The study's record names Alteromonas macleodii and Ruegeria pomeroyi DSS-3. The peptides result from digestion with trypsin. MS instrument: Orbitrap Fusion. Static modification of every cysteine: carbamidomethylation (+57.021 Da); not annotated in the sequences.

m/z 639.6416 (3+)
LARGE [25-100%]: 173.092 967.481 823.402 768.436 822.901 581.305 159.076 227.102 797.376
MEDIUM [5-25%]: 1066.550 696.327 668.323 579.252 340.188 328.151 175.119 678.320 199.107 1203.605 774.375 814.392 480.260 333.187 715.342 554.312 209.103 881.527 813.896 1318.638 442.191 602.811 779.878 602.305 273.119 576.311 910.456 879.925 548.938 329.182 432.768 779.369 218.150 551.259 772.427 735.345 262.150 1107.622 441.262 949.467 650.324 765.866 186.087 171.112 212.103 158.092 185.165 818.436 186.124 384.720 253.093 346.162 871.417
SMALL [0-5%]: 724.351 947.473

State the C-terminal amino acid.
Arginine, symbol R.

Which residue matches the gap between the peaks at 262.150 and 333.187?
The gap equals 71.037 and corresponds to alanine (A), which has a residue mass of 71.037.

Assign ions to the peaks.
y1: 175.119
y2: 262.150
y3: 333.187
y4: 480.260
y5: 581.305
y6: 696.327
y7: 797.376
y8: 910.456
y9: 967.481
y10: 1066.550
y11: 1203.605
y11^2: 602.305
y12: 1318.638
y14^2: 774.375
y15^2: 822.901
y15^3: 548.938
y16^2: 879.925
b2: 159.076
b3: 273.119
y1-NH3: 158.092
y6-H2O: 678.320
y7-H2O: 779.369
y9-H2O: 949.467
y13-NH3^2: 715.342
y14-NH3^2: 765.866
y15-H2O^2: 813.896
y15-NH3^2: 814.392
y16-NH3^2: 871.417
int. GL: 171.112
int. AN: 186.087
int. PT: 199.107
int. NP: 212.103
int. DH: 253.093
int. PTQD: 442.191
int. PTQDH: 579.252
y11^2 M+1: 602.811
y15^2 M+1: 823.402

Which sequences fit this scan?
SANPTQDHVGLTDTFASR
Confidence: 99%